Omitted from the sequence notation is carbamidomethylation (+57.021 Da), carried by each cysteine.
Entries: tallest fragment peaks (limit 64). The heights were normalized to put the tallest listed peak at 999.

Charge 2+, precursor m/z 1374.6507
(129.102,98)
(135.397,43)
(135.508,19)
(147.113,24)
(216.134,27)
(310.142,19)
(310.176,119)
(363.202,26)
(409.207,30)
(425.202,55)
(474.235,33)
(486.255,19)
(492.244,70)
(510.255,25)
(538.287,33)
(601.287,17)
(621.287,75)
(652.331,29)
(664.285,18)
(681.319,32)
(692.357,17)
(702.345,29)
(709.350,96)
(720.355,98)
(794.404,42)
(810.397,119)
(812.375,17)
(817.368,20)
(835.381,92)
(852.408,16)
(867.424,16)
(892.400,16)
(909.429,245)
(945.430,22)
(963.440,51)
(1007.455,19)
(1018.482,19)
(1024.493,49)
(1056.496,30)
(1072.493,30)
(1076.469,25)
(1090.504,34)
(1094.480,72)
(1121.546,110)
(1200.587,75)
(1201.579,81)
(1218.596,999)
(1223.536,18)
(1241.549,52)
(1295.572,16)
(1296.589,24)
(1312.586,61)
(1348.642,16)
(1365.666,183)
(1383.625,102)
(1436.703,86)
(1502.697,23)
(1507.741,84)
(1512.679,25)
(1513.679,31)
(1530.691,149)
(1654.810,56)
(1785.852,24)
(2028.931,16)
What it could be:
1. FSKEEVDQMFAAFPPDVTGNLDYK, very strong
Modifications: none
Chemical formula: C125H182N28O40S
Calculated mass: 2747.2789 Da
Mass error: +2.9 ppm
Share of listed intensity explained: 84%
Cleavages seen: 20 of 23
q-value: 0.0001
From protein: Myosin regulatory light chain 2, ventricular/cardiac muscle isoform (MYL2, P10916)
Species: Homo sapiens
Measured neutral mass: 2747.287 Da
Peak labels:
* 1218.596 = y11
* 1365.666 = y12
* 1530.691 = b13
* 310.176 = y2
* 810.397 = y7
* 1121.546 = y10
* 1383.625 = b12
* 720.355 = b6
* 129.102 = y1-H2O
* 709.350 = y6
* 835.381 = b7
* 1436.703 = y13
* 1507.741 = y14
* 1201.579 = y11-NH3
* 1200.587 = y11-H2O
* 621.287 = b5
* 1094.480 = b9
* 492.244 = b4
* 1312.586 = b11
* 1654.810 = y15
* 425.202 = y3
* 1241.549 = b10
* 963.440 = b8
* 1024.493 = y9
* 474.235 = b4-H2O
* 538.287 = y4
* 1513.679 = b13-H2O isotope
* 409.207 = PPDV internal
* 652.331 = y5
* 702.345 = b6-H2O
* 216.134 = SK internal
* 363.202 = b3
* 1512.679 = b13-H2O
* 1076.469 = b9-H2O
* 510.255 = PPDVT internal
* 1785.852 = y16
* 147.113 = y1
* 1502.697 = a13
* 945.430 = b8-H2O
* 817.368 = b7-H2O
* 486.255 = KEEV internal
* 1223.536 = b10-H2O
* 692.357 = a6
* 2028.931 = y18
* 1348.642 = y12-NH3

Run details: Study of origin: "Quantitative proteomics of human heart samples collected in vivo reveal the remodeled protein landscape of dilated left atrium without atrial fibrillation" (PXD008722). Taxon: Homo sapiens. Experimental condition: material: right atrium biopsy; clinical group: mitral valve regurgitation; fraction: 4. The protease used was trypsin. Setup: Q Exactive, HCD.